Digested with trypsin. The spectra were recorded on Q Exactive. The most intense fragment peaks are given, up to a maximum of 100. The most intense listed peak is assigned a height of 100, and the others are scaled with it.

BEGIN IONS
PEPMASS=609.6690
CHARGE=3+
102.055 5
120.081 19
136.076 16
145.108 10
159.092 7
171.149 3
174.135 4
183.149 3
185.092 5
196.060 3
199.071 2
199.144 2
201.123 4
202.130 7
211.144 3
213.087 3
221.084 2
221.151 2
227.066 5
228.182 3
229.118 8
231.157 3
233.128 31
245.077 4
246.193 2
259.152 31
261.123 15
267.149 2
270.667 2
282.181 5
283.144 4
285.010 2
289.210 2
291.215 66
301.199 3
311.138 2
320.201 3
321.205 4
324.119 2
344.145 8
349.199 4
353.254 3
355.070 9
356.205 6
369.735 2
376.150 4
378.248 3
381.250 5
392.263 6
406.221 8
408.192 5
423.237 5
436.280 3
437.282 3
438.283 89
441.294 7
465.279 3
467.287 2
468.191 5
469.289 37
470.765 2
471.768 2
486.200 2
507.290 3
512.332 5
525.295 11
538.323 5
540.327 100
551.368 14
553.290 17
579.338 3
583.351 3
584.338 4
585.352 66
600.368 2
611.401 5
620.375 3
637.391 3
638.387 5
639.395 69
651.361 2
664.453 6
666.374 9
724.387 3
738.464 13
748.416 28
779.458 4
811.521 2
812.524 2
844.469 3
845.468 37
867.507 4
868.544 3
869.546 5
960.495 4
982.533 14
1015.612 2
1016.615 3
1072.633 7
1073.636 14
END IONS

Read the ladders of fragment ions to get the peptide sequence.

The precursor at m/z 609.6690, charge 3+, has a neutral mass of 1825.985 Da.

y ladder, starting at 19.018 for water plus a proton, read from the C-terminus:
y1 291.215: +272.197 = K(+144.10)
y2 438.283: +147.068 = F
y3 585.352: +147.069 = F
y4 748.416: +163.064 = Y
y5 845.468: +97.052 = P
y6 960.495: +115.027 = D
From: last y ion; to: whole peptide (MH+); difference: 866.50 = residues not identified by this step

b series from the N-terminal end, starting value H+ (1.007):
b1 259.152: +258.145 = N with the terminal +144.10
b2 356.205: +97.053 = P
b3 469.289: +113.084 = L/I
b4 540.327: +71.038 = A
b5 639.395: +99.068 = V
b6 738.464: +99.069 = V
b7 867.507: +129.043 = E
b8 982.533: +115.026 = D

Matched to [iTRAQ4plex]-NPLAVVEDPYFFK[iTRAQ4plex], 1825.986 Da calc. Note that the steps do not separate L from I.

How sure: near certain, 99%
Annotation:
* 291.215 = y1+
* 438.283 = y2+
* 585.352 = y3+
* 748.416 = y4+
* 845.468 = y5+
* 423.237 = y5++
* 960.495 = y6+
* 259.152 = b1+
* 356.205 = b2+
* 469.289 = b3+
* 540.327 = b4+
* 639.395 = b5+
* 738.464 = b6+
* 867.507 = b7+
* 982.533 = b8+
* 231.157 = a1+
* 441.294 = a3+
* 512.332 = a4+
* 611.401 = a5+
* 171.149 = VV-CO internal
* 183.149 = PL-CO internal
* 185.092 = DP-CO internal
* 199.144 = VV internal
* 201.123 = VE-CO internal
* 211.144 = PL internal
* 213.087 = DP internal
* 227.066 = ED-H2O internal
* 229.118 = VE internal
* 233.128 = PY-CO internal
* 245.077 = ED internal
* 261.123 = PY internal
* 282.181 = PLA internal
* 283.144 = YF-CO internal
* 311.138 = YF internal
* 344.145 = VED internal
* 376.150 = DPY internal
* 381.250 = PLAV internal
* 408.192 = PYF internal
* 102.055 = Imm-E
* 120.081 = Imm-F
* 136.076 = Imm-Y
* 145.108 = intact tag